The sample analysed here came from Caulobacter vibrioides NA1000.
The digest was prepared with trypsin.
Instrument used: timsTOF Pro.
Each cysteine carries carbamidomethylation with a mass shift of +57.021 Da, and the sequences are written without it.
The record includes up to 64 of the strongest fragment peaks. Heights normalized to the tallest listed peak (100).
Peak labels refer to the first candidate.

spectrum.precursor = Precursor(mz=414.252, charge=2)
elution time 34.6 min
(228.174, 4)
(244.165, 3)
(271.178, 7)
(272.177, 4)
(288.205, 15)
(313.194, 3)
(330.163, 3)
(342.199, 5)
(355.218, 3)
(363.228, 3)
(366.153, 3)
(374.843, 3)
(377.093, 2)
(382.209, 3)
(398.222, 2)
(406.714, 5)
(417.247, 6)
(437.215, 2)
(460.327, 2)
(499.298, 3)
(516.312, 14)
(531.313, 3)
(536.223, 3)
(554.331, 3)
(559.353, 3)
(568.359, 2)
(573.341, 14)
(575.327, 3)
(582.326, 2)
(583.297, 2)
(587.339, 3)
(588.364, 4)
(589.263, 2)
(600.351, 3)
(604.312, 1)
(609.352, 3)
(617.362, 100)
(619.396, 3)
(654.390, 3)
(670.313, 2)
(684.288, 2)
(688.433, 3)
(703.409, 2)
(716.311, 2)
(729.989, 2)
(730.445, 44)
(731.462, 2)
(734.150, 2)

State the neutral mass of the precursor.
826.489 Da, found by subtracting 1.00728 from the m/z and multiplying the difference by 2.

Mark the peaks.
y2 288.205
y3 417.247
y4 516.312
y5 617.362
y6 730.445
y2-NH3 271.178

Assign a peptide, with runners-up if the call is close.
1) PITVEIR (99%)